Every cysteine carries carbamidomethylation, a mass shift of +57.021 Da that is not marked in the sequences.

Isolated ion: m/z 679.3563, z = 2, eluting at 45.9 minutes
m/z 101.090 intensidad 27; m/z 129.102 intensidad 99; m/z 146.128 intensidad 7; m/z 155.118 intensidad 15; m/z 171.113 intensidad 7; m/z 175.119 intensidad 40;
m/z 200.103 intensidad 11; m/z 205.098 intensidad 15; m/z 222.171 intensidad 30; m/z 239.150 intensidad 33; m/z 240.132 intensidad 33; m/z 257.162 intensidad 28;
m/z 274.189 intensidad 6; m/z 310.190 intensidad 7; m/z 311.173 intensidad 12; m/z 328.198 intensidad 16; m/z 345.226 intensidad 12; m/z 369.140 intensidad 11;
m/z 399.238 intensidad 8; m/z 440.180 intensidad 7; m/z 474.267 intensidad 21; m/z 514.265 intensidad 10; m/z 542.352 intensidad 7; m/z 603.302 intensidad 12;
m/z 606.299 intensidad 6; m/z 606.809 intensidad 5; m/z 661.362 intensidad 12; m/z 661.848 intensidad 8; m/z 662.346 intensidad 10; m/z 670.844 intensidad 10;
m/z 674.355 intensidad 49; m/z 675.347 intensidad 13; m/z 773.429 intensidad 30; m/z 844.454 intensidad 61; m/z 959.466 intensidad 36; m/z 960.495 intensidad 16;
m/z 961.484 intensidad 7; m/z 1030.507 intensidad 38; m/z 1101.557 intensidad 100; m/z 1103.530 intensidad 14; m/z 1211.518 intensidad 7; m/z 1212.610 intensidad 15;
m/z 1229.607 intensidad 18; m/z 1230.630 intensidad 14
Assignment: KQAADAVAEEAVR
Posterior probability: 0.99
Modifications: none
Error: -1.2 ppm
Share of listed intensity explained: 64%
Protein: Small ribosomal subunit protein uS2 (rpsB, Q04HW3)
Species: Streptococcus pneumoniae
Residues whose order the peaks leave open: none
Peak labels: y11 1101.557, y8 844.454, y6 674.355, y1 175.119, y10 1030.507, y9 959.466, b2-NH3 240.132, b2-H2O 239.150, y7 773.429, b2 257.162, y4 474.267, y12 1229.607, b3 328.198, y5 603.302, b3-NH3 311.173, y3 345.226, internal QA 200.103, parent-NH3++ 670.844, b5 514.265, b4 399.238, b3-H2O 310.190, internal AV 171.113, y2 274.189, y12-H2O++ 606.299

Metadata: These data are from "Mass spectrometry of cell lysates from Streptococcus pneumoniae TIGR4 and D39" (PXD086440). The study covers Streptococcus pneumoniae TIGR4 and Streptococcus pneumoniae D39. Sample conditions: strain: TIGR4; genotype: wild type; material: cell lysate; extract: size-exclusion fractions 4-5, >10 kDa, SDS-PAGE band. Enzyme used for proteolysis: trypsin. Data acquired on Q Exactive HF.